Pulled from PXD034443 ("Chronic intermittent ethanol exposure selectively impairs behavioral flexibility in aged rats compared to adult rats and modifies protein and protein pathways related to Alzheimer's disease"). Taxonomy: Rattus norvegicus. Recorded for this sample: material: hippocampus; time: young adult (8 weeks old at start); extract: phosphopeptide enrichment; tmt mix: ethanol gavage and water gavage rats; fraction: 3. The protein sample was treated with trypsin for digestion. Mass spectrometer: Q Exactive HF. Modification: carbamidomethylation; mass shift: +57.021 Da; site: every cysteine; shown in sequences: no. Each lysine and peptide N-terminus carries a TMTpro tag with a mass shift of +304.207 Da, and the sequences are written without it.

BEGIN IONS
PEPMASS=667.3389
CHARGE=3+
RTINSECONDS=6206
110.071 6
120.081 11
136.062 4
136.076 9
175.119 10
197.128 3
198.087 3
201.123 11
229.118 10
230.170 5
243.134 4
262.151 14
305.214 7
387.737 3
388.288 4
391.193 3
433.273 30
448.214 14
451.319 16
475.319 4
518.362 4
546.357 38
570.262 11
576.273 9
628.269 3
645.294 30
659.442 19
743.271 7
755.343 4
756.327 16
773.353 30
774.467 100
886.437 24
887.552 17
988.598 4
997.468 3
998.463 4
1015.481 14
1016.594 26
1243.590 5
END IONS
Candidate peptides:
1. QLLDLELQS[Phospho]QGESR (99%)
Modified residues: phosphorylation on S9
Elemental formula: C75[13C]7H140N21[15N]2O32P
Monoisotopic mass: 1998.9948 Da
Mass error: +0.0 ppm
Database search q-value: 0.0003
Observed mass: 1998.995 Da
What each peak is:
m/z 175.119: y1+
m/z 201.123: internal-LD-CO
m/z 229.118: internal-LD
m/z 243.134: internal-LE
m/z 262.151: y2+
m/z 305.214: cleaved tag
m/z 391.193: y3+
m/z 433.273: b1+
m/z 448.214: y4+
m/z 518.362: a2+
m/z 546.357: b2+
m/z 576.273: y5+
m/z 645.294: y6-H3PO4+
m/z 659.442: b3+
m/z 743.271: y6+
m/z 773.353: y7-H3PO4+
m/z 774.467: b4+
m/z 886.437: y8-H3PO4+
m/z 887.552: b5+
m/z 988.598: a6+
m/z 1015.481: y9-H3PO4+
m/z 1016.594: b6+
m/z 1243.590: y11-H3PO4+